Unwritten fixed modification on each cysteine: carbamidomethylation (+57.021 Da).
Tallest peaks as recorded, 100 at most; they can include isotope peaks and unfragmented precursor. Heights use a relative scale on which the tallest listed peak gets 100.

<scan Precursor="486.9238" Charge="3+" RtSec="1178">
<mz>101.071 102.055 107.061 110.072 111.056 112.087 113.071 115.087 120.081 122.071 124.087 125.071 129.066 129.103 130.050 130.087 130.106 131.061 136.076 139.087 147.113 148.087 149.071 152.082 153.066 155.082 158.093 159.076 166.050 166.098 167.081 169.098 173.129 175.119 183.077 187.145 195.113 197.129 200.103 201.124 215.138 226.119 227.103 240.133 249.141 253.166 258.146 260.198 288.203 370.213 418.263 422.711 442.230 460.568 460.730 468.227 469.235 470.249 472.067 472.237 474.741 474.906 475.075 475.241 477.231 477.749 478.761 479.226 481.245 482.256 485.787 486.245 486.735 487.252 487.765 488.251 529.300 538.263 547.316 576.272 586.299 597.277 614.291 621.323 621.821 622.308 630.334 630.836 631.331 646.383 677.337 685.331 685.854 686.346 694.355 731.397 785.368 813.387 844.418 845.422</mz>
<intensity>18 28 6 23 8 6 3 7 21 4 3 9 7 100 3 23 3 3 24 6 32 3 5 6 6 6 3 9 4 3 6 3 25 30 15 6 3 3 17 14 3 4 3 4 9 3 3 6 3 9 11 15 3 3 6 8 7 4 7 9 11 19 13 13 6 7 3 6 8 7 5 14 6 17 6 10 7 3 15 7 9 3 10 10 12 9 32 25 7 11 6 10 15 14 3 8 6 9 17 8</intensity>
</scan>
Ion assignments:
101.071	Imm-Q
102.055	Imm-E
112.087	Imm-R-NH3
129.103	y1-H2O
130.087	y1-NH3
130.106	y1-H2O isotope
147.113	y1
183.077	b2-NH3
200.103	b2
201.124	y4-NH3 2+
260.198	y2
418.263	y4
481.245	p-NH3 3+
529.300	y5-H2O
538.263	b5-H2O
547.316	y5
586.299	y10-NH3 2+
621.323	y11-H2O 2+
621.821	y11-NH3 2+
630.334	y11 2+
630.836	y11 2+ isotope
646.383	y6
685.331	b6
685.854	y12-NH3 2+
694.355	y12 2+
813.387	b7
What it could be:
- AQAREEQVEGTIK (confident, 99%)
Molecular formula: C60H103N19O23; Backbone bonds with an ion: 8 of 12; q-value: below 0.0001; Source protein: Dystonin (DST, Q03001); Protein's organism: Homo sapiens; Measured neutral mass: 1457.750 Da; Order taken from the database: A3-E6, G10-T11

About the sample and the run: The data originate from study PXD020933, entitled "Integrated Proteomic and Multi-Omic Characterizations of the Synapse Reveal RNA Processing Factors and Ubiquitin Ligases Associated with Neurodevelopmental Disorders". Species listed for the study: Homo sapiens and Mus musculus. The protein sample was treated with trypsin for digestion. Fragment spectra were generated by HCD and measured on Q Exactive.